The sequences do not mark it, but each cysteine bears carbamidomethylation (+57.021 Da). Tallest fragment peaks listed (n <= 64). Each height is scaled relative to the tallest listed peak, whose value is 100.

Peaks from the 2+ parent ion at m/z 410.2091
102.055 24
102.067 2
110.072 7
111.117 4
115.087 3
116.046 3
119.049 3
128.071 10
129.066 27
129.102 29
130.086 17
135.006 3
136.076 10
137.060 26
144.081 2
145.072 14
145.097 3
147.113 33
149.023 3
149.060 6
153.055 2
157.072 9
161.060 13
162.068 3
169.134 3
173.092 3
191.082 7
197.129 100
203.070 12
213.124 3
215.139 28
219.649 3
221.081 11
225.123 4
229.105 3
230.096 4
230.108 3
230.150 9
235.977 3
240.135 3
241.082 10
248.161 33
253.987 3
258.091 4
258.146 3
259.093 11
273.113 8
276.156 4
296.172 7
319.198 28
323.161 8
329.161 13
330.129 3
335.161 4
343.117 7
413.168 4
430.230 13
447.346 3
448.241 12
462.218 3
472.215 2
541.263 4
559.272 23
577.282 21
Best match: ELEEATK, moderate, 80%; EIEEATK, very low, 20%
The sequence fits with Ile and with Leu.
Assignments for the first candidate: 102.055 is a1 | 129.102 is y1-H2O | 130.086 is y1-NH3 | 147.113 is y1 | 215.139 is a2 | 225.123 is b2-H2O | 230.150 is y2-H2O | 248.161 is y2 | 319.198 is y3 | 330.129 is EEA internal | 430.230 is y4-H2O | 448.241 is y4 | 559.272 is y5-H2O | 577.282 is y5

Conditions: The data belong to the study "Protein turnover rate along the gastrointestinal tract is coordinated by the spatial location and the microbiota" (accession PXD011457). Material from Mus musculus was analysed. Sample conditions: fraction: SAX fraction pH 3. Proteins were subjected to digestion with trypsin. Which fragmentation method? HCD.